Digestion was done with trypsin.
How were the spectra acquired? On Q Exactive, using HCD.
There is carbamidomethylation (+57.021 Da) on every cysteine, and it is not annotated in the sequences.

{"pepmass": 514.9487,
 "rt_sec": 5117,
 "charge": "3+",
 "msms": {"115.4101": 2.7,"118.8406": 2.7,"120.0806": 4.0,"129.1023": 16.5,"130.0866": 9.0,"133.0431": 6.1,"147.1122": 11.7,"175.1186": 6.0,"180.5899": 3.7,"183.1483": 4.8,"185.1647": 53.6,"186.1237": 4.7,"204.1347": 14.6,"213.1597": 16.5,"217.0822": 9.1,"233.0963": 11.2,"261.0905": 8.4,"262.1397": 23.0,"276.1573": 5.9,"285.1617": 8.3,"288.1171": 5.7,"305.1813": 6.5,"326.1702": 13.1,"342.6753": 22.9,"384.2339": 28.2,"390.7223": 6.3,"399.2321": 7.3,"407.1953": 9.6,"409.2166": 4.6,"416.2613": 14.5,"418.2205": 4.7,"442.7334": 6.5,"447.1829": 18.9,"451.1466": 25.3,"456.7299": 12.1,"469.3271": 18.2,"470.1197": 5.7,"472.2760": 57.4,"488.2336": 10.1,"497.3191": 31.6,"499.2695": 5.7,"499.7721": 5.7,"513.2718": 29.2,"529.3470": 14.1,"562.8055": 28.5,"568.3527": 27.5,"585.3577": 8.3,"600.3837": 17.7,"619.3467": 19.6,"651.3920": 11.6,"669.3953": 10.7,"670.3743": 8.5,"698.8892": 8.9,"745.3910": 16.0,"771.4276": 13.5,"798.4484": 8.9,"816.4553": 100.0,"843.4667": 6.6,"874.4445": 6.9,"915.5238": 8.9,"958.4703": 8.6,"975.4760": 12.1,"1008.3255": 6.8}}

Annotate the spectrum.
147.1122: y1 +K; 262.1397: y2 +D; 472.2760: y4 +PL; 585.3577: y5 +L; 745.3910: y6 +C; 874.4445: y7 +E; 975.4760: y8 +T; 384.2339: b3 +RLN; 497.3191: b4 +L; 568.3527: b5 +A; 669.3953: b6 +T; 798.4484: b7 +E; 958.4703: b8 +C; 129.1023: y1-H2O; 130.0866: y1-NH3; 651.3920: b6-H2O; 390.7223: b7-H2O^2+; 326.1702: internal PLD; 133.0431: imm(C(cam))

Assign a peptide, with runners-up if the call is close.
RLNLATECLPLDK, secure, 99%

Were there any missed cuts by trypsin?
Total missed: 1 (after R1).

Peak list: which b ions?
b3, b4, b5, b6, b7 and b8.

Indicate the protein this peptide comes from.
tRNA methyltransferase 10 homolog C (TRMT10C, Q7L0Y3), residues 328 to 340.

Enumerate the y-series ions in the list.
y1, y2, y4, y5, y6, y7 and y8.